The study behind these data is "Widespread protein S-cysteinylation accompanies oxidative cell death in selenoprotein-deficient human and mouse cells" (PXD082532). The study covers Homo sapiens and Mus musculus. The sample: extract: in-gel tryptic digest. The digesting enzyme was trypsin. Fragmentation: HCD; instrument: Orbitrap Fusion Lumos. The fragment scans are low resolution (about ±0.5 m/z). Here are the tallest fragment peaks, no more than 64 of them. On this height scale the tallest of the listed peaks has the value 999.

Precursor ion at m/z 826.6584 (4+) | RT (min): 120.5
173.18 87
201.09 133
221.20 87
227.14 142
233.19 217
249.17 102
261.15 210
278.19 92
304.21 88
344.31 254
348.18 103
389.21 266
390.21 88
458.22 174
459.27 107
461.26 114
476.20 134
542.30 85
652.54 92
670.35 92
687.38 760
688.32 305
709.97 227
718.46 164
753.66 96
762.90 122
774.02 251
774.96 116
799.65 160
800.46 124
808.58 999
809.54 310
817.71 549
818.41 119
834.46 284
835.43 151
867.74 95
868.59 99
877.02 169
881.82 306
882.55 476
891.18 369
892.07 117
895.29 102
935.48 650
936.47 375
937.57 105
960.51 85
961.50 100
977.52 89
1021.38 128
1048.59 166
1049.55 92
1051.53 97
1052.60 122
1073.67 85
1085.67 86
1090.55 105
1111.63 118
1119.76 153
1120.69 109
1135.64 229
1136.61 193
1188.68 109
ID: [+42.0106]-FNVLHWHIVDDQSFPYQSITFPELSNK [leaning, 65%]; else something unlisted [doubtful, 35%]
Peak annotations:
173.18 87 ?
201.09 133 ?
221.20 87 ?
227.14 142 ?
233.19 217 ?
249.17 102 ?
261.15 210 y2
278.19 92 ?
304.21 88 b2
344.31 254 y6²⁺
348.18 103 y3
389.21 266 ?
390.21 88 ?
458.22 174 ?
459.27 107 ?
461.26 114 y4
476.20 134 ?
542.30 85 ?
652.54 92 b10²⁺
670.35 92 y6-NH3
687.38 760 y6
688.32 305 y6 isotope
709.97 227 b11²⁺
718.46 164 ?
753.66 96 ?
762.90 122 ?
774.02 251 b12²⁺
774.96 116 ?
799.65 160 ?
800.46 124 ?
808.58 999 b13-H2O²⁺
809.54 310 ?
817.71 549 b13²⁺
818.41 119 ?
834.46 284 y7
835.43 151 y7 isotope
867.74 95 ?
868.59 99 ?
877.02 169 ?
881.82 306 ?
882.55 476 ?
891.18 369 b14²⁺
892.07 117 ?
895.29 102 ?
935.48 650 y8
936.47 375 y8 isotope
937.57 105 ?
960.51 85 ?
961.50 100 ?
977.52 89 ?
1021.38 128 ?
1048.59 166 y9
1049.55 92 y9 isotope
1051.53 97 ?
1052.60 122 ?
1073.67 85 ?
1085.67 86 ?
1090.55 105 ?
1111.63 118 ?
1119.76 153 b18-H2O²⁺
1120.69 109 ?
1135.64 229 y10
1136.61 193 y10 isotope
1188.68 109 b9